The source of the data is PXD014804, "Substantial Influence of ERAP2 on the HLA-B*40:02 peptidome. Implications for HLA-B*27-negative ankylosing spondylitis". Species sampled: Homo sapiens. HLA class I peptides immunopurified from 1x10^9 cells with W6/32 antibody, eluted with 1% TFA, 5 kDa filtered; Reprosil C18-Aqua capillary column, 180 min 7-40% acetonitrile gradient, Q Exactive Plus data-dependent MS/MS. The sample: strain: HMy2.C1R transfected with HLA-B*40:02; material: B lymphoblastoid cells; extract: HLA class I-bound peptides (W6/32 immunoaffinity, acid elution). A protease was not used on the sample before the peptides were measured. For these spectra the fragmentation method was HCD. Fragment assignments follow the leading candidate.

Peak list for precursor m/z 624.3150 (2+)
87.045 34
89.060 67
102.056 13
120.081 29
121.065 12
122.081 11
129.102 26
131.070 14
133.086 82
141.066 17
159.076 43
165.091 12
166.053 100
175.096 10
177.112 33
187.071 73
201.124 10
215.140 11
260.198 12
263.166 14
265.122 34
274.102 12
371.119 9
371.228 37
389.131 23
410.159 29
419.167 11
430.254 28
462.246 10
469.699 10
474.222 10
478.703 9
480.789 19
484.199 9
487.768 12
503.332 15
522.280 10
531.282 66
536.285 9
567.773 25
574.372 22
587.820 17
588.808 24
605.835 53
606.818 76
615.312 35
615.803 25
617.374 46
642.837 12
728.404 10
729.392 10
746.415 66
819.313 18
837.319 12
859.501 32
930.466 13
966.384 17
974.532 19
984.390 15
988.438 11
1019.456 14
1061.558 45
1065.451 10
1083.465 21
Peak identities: 260.20 -> y2+ +KL, 503.33 -> y4+ +SR, 617.37 -> y5+ +N, 746.42 -> y6+ +E, 859.50 -> y7+ +L, 430.25 -> y7++, 974.53 -> y8+ +D, 487.77 -> y8++, 1061.56 -> y9+ +S, 531.28 -> y9++, 187.07 -> b2+ +GE, 274.10 -> b3+ +S, 389.13 -> b4+ +D, 988.44 -> b9+, 728.40 -> y6-H2O+, 729.39 -> y6-NH3+, 522.28 -> y9-H2O++, 371.12 -> b4-H2O+, 484.20 -> b5-H2O+, 159.08 -> a2+, 615.31 -> p-H2O++, 615.80 -> p-NH3++, 102.06 -> imm. E
Ranking: {"GESDLENSRKL": 0.99}
Modifications: none
Calculated monoisotopic mass: 1246.6153 Da
Precursor error: +0.1 ppm
Share of listed intensity explained: 38%
Protein match: Talin-1 (TLN1, Q9Y490)
Taxon: Homo sapiens